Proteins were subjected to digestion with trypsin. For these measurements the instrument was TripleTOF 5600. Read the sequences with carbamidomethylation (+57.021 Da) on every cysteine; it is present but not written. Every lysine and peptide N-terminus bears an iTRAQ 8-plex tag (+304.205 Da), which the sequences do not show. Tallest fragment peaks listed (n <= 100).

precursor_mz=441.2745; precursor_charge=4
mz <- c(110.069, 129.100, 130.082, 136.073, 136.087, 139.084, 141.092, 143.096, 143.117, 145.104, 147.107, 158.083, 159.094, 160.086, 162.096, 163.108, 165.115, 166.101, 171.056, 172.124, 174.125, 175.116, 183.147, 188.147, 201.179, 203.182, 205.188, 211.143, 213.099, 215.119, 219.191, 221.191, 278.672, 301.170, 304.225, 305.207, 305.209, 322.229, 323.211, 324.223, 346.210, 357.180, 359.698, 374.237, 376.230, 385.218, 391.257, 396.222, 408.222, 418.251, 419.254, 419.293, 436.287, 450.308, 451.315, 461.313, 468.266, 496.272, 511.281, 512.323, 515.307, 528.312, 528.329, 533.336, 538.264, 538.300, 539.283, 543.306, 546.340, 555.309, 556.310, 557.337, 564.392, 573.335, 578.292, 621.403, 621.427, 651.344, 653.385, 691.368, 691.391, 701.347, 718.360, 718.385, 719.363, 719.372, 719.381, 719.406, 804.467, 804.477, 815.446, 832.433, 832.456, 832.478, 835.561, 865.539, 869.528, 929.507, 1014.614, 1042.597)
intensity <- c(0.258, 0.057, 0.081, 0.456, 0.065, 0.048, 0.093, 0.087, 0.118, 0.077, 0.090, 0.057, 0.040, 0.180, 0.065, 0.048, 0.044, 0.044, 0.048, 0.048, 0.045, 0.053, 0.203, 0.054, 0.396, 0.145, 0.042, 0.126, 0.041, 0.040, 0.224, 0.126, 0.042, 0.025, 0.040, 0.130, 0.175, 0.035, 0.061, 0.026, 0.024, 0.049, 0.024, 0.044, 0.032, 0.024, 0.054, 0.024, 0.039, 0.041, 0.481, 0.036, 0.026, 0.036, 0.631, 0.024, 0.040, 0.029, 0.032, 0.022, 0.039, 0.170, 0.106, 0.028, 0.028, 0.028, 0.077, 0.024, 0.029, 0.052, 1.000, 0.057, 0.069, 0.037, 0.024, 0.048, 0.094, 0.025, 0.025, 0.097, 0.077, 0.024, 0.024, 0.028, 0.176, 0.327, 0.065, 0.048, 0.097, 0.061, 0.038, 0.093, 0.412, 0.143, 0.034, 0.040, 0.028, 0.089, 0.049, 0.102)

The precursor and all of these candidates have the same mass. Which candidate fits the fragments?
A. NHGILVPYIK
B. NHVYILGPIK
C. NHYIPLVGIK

Option C, NHYIPLVGIK.

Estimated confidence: 0.99
Fragment matches: 556.310 b2, 451.315 y1, 419.254 b1, 136.073 imm(Y), 832.456 b4, 110.069 imm(H), 183.147 internal IP-CO, 305.209 tag ion, 528.312 a2, 211.143 internal IP, 1042.597 b6, 804.467 a4, 621.427 y3, 929.507 b5, 691.391 a3, 539.283 b2-NH3, 564.392 y2, 719.381 b3, 391.257 a1, 408.222 b4-NH3++, 538.300 b2-H2O